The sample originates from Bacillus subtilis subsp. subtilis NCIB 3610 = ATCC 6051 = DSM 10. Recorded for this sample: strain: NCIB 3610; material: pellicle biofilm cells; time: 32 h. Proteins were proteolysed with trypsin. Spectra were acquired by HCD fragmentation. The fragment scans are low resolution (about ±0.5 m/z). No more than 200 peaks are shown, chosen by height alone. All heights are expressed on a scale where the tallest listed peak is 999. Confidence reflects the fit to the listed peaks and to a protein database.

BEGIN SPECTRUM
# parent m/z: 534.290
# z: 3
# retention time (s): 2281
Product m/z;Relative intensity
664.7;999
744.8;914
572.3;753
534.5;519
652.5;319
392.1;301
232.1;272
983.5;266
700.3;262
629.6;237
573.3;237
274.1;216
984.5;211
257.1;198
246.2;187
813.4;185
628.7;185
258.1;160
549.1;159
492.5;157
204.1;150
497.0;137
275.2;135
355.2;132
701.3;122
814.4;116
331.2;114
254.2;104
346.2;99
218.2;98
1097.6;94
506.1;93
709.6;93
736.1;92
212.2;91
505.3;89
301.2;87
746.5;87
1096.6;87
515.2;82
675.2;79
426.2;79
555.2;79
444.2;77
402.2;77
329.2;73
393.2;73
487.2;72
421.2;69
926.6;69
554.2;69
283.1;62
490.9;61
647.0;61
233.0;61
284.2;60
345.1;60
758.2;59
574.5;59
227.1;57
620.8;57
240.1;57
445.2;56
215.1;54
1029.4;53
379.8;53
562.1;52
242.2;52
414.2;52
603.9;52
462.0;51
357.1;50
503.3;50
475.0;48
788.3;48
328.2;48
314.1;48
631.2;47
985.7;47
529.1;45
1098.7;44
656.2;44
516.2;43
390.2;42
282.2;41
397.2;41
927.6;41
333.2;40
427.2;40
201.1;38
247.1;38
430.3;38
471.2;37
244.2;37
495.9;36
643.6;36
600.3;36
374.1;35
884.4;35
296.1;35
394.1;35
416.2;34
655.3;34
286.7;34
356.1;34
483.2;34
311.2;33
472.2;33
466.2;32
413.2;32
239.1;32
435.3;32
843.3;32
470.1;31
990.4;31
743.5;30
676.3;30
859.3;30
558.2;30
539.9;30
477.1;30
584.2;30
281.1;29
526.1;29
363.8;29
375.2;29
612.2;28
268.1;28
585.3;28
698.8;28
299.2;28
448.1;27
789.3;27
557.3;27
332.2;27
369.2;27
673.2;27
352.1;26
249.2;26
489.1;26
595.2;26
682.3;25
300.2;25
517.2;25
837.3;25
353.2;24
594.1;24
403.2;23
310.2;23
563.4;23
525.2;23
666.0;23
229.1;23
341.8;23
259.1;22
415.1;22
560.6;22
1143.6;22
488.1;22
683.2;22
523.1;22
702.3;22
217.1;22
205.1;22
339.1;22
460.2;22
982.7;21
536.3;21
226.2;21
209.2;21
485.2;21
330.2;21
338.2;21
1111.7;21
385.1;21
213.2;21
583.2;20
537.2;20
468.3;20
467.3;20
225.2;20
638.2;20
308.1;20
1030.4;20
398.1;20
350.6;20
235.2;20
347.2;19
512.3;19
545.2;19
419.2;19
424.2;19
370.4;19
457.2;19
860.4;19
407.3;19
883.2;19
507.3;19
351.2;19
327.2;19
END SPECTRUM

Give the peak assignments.
218.2 is y2 | 346.2 is y3 | 572.3 is y5 | 700.3 is y6 | 813.4 is y7 | 926.6 is y8 | 983.5 is y9 | 492.5 is y9++ | 1096.6 is y10 | 549.1 is y10++ | 664.7 is y12++ | 744.8 is y13++ | 274.1 is b2 | 345.1 is b3 | 505.3 is b4 | 675.2 is b6 | 788.3 is b7 | 515.2 is b9++ | 628.7 is y11++ or b11++ | 573.3 is y5 M+1 | 676.3 is b6 M+1 | 701.3 is y6 M+1 | 789.3 is b7 M+1 | 814.4 is y7 M+1 | 927.6 is y8 M+1 | 984.5 is y9 M+1

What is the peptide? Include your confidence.
IC(cam)AC(cam)LGLLKPEQAK (high, 99%)

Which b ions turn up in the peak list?
b2, b3, b4, b6, b7 and b9.

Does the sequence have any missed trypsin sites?
No, none.

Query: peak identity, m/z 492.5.
m/z 492.5 is identified as y9++, representing the last 9 residues (GLLKPEQAK), charge 2+.

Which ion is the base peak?
The signal at m/z 664.7 corresponds to y12++, namely the last 12 residues (ACLGLLKPEQAK), charge 2+.